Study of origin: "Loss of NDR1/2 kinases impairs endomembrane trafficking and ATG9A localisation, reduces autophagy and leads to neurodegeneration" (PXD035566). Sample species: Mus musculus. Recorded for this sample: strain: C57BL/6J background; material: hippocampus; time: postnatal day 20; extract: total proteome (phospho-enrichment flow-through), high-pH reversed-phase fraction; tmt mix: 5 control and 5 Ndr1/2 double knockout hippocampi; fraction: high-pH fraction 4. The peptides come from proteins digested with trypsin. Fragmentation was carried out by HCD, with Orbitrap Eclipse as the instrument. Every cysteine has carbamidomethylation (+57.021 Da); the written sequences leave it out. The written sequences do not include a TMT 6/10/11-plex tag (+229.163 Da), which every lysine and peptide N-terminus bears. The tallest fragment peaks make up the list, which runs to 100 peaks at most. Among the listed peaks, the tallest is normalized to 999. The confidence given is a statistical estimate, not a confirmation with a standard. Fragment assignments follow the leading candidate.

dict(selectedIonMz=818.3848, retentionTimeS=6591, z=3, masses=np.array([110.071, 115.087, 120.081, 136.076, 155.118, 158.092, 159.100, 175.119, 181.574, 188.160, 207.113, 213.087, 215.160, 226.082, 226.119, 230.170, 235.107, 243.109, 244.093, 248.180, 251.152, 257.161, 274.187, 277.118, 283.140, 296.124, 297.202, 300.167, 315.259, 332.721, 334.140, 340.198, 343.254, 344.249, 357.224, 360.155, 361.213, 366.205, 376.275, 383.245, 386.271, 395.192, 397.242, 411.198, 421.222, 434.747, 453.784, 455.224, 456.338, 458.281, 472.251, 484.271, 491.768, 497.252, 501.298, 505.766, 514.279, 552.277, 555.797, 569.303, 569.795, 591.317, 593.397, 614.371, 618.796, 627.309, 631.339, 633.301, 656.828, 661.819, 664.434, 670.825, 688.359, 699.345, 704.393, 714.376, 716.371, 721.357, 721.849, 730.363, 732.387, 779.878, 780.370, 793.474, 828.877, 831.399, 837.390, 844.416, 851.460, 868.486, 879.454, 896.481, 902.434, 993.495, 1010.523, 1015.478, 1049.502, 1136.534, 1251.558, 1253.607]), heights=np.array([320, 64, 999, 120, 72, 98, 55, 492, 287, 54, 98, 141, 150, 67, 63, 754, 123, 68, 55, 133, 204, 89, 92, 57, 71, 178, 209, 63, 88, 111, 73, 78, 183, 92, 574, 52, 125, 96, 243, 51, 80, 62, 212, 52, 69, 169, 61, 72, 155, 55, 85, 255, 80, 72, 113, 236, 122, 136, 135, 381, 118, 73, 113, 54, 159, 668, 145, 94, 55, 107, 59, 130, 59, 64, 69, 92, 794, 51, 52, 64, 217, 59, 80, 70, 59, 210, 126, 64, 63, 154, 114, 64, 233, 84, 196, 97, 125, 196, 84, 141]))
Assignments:
- Imm-F, 120.08
- y1-17, 158.09
- y1, 175.12
- whole tag, 230.17
- b2(2+), 251.15
- y2-17, 257.16
- y2, 274.19
- int FAD, 334.14
- y3-64, 357.22
- int DFP, 360.16
- b4-18(2+), 366.21
- b1, 386.27
- y3, 421.22
- y4-64, 472.25
- b2-17, 484.27
- b6-17(2+), 497.25
- b2, 501.30
- b6(2+), 505.77
- y5-64, 569.30
- b7(2+), 569.80
- b8-17(2+), 618.80
- b8(2+), 627.31
- b3-17, 631.34
- y5, 633.30
- b9-18(2+), 661.82
- b9(2+), 670.83
- y6-64, 716.37
- b4-17, 732.39
- b11(2+), 779.88
- y6, 780.37
- b12-17(2+), 828.88
- y7-64, 831.40
- b12(2+), 837.39
- a5, 868.49
- b5-17, 879.45
- b5, 896.48
- y8-64, 902.43
- b6-17, 993.50
- b6, 1010.52
- y9-64, 1049.50
- y10-64, 1136.53
- y11-64, 1251.56
- b8, 1253.61
Top candidate: RDFTFNQDSFADFPDM(ox)VR - 0.99
Theoretical neutral mass: 2452.1320 Da; Precursor mass error: +0.2 ppm; Explained intensity: 61%; Source protein: Lysosomal alpha-glucosidase (Gaa, P70699); Protein positions: 412-429; Protein's organism: Mus musculus; Measured neutral mass: 2452.133 Da
Likely co-fragmented peptide: ILHAELQQYLGNPQESLDR, charge 3, m/z 818.44; its peaks: b2 456.34, b3 593.40, b4 664.43, b5 793.47, y7 844.42, y9 1015.48